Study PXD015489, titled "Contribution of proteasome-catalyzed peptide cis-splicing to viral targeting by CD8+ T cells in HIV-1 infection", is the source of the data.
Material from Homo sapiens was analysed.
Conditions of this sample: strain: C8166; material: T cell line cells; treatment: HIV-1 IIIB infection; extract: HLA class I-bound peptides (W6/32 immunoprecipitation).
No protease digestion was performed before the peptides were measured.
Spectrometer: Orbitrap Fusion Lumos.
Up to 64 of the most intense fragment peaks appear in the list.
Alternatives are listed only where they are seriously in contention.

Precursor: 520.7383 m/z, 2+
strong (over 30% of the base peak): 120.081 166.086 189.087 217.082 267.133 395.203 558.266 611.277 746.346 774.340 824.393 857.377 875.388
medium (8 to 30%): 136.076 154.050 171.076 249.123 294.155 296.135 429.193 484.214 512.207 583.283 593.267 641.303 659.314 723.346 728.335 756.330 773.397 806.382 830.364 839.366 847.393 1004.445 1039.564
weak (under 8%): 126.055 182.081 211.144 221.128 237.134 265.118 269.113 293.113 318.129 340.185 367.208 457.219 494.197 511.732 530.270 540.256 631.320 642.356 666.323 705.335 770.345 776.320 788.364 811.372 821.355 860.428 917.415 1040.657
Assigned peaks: 166.086 -> y1 +F, 267.133 -> y2 +T, 666.323 -> y5 +HVY, 723.346 -> y6 +G, 824.393 -> y7 +T, 217.082 -> b2 +SE, 318.129 -> b3 +T, 512.207 -> b5 +GH, 611.277 -> b6 +V, 774.340 -> b7 +Y, 875.388 -> b8 +T, 249.123 -> y2-H2O, 705.335 -> y6-H2O, 806.382 -> y7-H2O, 494.197 -> b5-H2O, 593.267 -> b6-H2O, 756.330 -> b7-H2O, 857.377 -> b8-H2O, 429.193 -> b8-H2O^2+, 189.087 -> a2, 484.214 -> a5, 583.283 -> a6, 746.346 -> a7, 847.393 -> a8, 511.732 -> precursor-H2O^2+, 237.134 -> int(HV), 265.118 -> int(YT), 294.155 -> int(GHV), 296.135 -> int(TGH), 395.203 -> int(TGHV), 457.219 -> int(GHVY), 120.081 -> immonium F, 136.076 -> immonium Y
Candidate sequences: {"SETGHVYTF": "99%"}
Mods: none
Formula: C47H65N11O16
Calculated mass: 1039.4611 Da
Mass error: +0.9 ppm
Explained intensity: 78%
Backbone bonds with an ion: 7 of 8
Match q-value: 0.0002
Source protein: Serum response factor (SRF, P11831)
Residues: 189-197
Observed mass: 1039.462 Da